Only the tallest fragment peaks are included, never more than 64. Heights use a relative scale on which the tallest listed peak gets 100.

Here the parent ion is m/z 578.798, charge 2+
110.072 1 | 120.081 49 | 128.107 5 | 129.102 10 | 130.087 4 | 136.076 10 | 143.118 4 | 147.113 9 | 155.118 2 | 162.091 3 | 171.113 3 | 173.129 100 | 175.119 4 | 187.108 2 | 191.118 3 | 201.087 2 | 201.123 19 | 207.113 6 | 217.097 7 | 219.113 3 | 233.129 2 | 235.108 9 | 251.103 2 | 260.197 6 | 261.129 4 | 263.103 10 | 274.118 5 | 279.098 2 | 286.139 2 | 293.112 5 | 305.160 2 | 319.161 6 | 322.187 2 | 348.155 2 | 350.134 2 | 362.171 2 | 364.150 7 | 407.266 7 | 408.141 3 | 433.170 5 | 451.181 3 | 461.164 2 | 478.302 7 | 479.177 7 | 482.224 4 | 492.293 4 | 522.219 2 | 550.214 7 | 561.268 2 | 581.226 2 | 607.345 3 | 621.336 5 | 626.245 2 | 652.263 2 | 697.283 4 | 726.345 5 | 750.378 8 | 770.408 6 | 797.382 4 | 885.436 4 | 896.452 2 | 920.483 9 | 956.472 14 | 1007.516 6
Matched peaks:
147.113  y1
260.197  y2
407.266  y3
478.302  y4
607.345  y5
770.408  y6
885.436  y7
956.472  y8
201.123  b2
129.102  y1-H2O
130.087  y1-NH3
173.129  a2
143.118  internal VA-CO
171.113  internal VA
191.118  internal AF-CO
201.087  internal EA
219.113  internal AF
251.103  internal DY-CO
279.098  internal DY
286.139  internal VAD
293.112  internal YE
348.155  internal EAF
350.134  internal ADY
364.150  internal YEA
408.141  internal DYE
479.177  internal ADYE
120.081  immonium F
136.076  immonium Y
Best match: TVADYEAFLK [0.99]
Mods: none
Elemental formula: C54H81N11O17
Monoisotopic mass: 1155.5812 Da
Stretches of unproven order: T1-V2

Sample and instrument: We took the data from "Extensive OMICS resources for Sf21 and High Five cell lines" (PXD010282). Species listed for the study: Spodoptera frugiperda and Trichoplusia ni. Sample conditions: strain: Sf21; material: cells; extract: tryptic peptides, high pH reversed-phase prefractionated; method: MaxQuant Andromeda peak list, HCD FTMS. Cleavage enzyme: trypsin. Fragments with a clear isotope pattern were recalculated as singly charged ions.